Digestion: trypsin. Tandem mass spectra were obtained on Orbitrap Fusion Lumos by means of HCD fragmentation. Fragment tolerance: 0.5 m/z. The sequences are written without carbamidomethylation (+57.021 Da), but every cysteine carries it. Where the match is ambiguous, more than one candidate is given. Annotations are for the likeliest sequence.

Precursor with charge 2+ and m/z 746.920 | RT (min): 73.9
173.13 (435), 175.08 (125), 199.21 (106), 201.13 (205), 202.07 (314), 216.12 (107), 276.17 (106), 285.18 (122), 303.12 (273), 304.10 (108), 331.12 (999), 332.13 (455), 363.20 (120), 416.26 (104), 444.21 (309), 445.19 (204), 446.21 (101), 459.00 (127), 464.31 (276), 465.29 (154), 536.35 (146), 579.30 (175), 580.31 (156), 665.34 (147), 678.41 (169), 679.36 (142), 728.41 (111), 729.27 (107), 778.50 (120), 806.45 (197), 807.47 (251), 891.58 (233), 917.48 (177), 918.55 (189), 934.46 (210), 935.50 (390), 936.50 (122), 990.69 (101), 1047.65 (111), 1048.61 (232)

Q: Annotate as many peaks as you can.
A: 276.17 y2 +EK, 536.35 y4 +FL, 665.34 y5 +E, 778.50 y6 +I, 891.58 y7 +L, 990.69 y8 +V, 201.13 b2 +SL, 416.26 b4 +TN, 173.13 a2

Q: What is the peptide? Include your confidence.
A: SLTNSVLIEFLEK, probability 0.99

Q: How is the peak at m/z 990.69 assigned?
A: m/z 990.69, ion y8, the last 8 residues (VLIEFLEK), charge 1+.

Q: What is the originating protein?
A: Sodium stibogluconate resistance protein (Tb07.27E10.660, Q57ZF5), residues 273 to 285.